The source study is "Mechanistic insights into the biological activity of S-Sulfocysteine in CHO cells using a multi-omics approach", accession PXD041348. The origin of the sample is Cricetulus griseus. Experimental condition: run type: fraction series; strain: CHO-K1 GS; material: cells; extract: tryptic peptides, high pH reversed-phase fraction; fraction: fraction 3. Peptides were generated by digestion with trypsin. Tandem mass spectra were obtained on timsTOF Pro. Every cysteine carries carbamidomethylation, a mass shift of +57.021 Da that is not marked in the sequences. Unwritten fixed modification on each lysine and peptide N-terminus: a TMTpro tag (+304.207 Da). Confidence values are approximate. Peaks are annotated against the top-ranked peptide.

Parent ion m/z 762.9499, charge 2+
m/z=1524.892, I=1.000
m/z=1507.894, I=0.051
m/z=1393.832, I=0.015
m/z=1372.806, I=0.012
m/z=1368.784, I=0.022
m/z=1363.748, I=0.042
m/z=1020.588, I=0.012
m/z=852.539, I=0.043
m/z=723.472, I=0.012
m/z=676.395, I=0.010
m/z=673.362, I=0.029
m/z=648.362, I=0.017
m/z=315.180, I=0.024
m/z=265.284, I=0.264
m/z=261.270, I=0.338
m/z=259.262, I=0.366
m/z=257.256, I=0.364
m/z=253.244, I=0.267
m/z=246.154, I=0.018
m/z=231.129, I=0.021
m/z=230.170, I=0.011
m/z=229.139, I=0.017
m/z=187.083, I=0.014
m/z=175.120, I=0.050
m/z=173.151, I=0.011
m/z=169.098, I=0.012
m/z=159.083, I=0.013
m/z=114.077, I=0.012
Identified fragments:
mz,ion
175.120,y1
246.154,y2
673.362,y6
852.539,b2
1524.892,prec
First choice: KDQLADAR
Conf.: 90%
Close rivals: none in contention
Calculated mass: 1523.8917 Da
Intensity explained: 37%
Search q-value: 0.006
Order not shown by the fragments: K1-D2, Q3-D6